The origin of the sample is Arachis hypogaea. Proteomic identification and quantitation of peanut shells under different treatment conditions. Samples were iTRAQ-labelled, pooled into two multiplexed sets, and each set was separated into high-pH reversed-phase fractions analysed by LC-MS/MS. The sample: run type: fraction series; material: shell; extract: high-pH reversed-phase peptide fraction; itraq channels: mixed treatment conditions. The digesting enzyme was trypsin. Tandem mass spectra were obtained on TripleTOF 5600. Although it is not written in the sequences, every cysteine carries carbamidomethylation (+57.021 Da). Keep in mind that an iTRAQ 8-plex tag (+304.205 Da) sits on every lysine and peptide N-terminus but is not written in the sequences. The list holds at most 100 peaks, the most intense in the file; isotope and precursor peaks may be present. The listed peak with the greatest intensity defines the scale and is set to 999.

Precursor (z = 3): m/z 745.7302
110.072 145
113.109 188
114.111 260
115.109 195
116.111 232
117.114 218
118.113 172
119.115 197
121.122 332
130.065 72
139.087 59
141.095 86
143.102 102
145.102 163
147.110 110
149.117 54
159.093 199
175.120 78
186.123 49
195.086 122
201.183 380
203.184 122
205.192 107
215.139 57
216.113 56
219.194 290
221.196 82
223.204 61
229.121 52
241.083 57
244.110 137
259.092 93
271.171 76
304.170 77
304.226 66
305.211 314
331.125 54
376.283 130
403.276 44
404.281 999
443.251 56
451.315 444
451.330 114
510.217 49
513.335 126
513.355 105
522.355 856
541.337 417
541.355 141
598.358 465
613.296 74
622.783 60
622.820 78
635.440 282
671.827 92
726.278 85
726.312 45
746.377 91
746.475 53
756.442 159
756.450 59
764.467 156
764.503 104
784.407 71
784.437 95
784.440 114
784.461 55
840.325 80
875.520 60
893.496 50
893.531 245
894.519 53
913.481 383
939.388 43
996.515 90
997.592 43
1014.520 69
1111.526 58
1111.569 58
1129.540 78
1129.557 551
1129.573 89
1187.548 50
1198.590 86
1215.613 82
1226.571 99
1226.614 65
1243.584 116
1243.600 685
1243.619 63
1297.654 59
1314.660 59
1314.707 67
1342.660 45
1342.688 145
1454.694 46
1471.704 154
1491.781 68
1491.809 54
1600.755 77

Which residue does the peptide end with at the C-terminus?
It is lysine (K).

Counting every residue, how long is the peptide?
Number of residues: 14.

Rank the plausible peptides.
1. VHGWETDNVEEIAK - 99%

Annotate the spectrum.
Imm-H (110.07) | reporter ion (113.11) | reporter ion (114.11) | reporter ion (115.11) | reporter ion (116.11) | reporter ion (117.11) | reporter ion (118.11) | reporter ion (119.12) | reporter ion (121.12) | Imm-W (159.09) | int(HG) (195.09) | int(EE) (259.09) | b(2)^2+ (271.17) | intact tag (305.21) | int(TDN) (331.13) | a(1) (376.28) | b(1) (404.28) | y(1) (451.32) | a(2) (513.34) | y(2) (522.36) | b(2) (541.34) | b(3) (598.36) | b(8)-H2O^2+ (613.30) | y(3) (635.44) | b(9)^2+ (671.83) | a(4) (756.44) | y(4) (764.47) | b(4) (784.44) | y(5)-H2O (875.52) | y(5) (893.53) | b(5) (913.48) | b(6)-H2O (996.52) | b(6) (1014.52) | b(7)-H2O (1111.53) | b(7) (1129.56) | b(8)-NH3 (1226.57) | b(8) (1243.60) | b(9) (1342.66) | b(10)-NH3 (1454.69) | b(10) (1471.70) | b(11) (1600.76)